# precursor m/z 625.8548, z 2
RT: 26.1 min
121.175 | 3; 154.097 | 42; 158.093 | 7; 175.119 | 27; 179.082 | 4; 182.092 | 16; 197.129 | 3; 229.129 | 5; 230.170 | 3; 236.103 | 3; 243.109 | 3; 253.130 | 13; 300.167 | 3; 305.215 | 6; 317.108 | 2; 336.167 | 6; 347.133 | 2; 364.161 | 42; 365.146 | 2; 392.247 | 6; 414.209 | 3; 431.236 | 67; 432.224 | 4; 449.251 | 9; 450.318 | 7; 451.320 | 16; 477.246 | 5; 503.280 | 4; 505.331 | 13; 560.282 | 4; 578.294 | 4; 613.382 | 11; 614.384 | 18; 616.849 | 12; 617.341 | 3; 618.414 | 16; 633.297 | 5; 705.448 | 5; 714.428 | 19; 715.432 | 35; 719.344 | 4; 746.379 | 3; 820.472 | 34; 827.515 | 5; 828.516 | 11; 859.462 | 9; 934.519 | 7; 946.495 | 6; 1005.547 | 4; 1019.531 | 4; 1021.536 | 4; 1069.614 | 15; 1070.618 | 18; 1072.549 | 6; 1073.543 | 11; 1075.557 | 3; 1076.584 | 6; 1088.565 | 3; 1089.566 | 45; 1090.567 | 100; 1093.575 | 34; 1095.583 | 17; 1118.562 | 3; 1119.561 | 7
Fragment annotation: y1 = 175.119; y4 = 431.236; y6 = 633.297; y7 = 746.379; y8 = 859.462; b1 = 392.247; b2 = 505.331; b3 = 618.414; b4 = 705.448; b5 = 820.472; b6 = 934.519; b7 = 1005.547; b8 = 1076.584; y1-NH3 = 158.093; y2-NH3 = 229.129; y3-NH3 = 300.167; y4-NH3 = 414.209; parent-H2O 2+ = 616.849; parent-NH3 2+ = 617.341; SDN internal = 317.108; tag ion = 305.215
Best hit: (+304.21)-SLISDNAAR, probability 99%
Molecular formula: C46[13C]7H92N14[15N]2O18
Theoretical neutral mass: 1249.6951 Da
Intensity explained: 30%
From protein: Serine/threonine-protein phosphatase 2A 56 kDa regulatory subunit (Ppp2r5d, Q7TNL5)
Organism: Mus musculus
Termini: one end was not made by the enzyme
Order taken from the database: none

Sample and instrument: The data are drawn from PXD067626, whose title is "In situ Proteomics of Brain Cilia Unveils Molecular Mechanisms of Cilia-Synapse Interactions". organism=Mus musculus. Sample conditions: extract: streptavidin-enriched biotinylated proteins; fraction: fraction 4. Peptides were produced with trypsin as the protease. For these spectra the fragmentation method was HCD.